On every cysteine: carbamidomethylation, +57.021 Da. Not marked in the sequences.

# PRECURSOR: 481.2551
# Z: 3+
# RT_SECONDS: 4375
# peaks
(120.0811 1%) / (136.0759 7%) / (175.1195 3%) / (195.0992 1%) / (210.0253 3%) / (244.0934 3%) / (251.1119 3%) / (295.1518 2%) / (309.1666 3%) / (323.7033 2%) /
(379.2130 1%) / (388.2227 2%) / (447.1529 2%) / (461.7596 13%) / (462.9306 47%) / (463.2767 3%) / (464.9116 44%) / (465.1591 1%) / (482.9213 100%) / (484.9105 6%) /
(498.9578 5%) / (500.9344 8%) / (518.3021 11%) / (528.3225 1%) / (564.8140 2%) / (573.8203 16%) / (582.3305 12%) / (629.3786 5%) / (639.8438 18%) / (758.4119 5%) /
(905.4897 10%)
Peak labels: 175.1195: y1 | 323.7033: y5 2+ | 388.2227: y6 2+ | 461.7596: y7 2+ | 518.3021: y8 2+ | 582.3305: y9 2+ | 639.8438: y10 2+ | 528.3225: y4-NH3 | 629.3786: y5-NH3 | 758.4119: y6-NH3 | 905.4897: y7-NH3 | 573.8203: y9-NH3 2+ | 120.0811: immonium F | 136.0759: immonium Y
Rank 1: YDQLFETTLRR
Posterior probability: 0.90
Alternatives: none
Modified residues: none; Chemical formula: C64H100N18O20; Calculated mass: 1440.7361 Da; Mass error: +5.1 ppm; Explained intensity: 31%; Bonds covered: 7 of 10; From protein: MICOS complex subunit MIC10 (CHLRE_12g515150v5, A8JHD6); Precursor neutral mass: 1440.743 Da

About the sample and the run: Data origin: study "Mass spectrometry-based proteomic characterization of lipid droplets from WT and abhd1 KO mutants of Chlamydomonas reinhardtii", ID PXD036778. Sample origin: Chlamydomonas reinhardtii. Sample details: material: isolated lipid droplets; treatment: nitrogen starvation; genotype: wild type. The digesting enzyme was trypsin. Spectrometer: Q Exactive HF.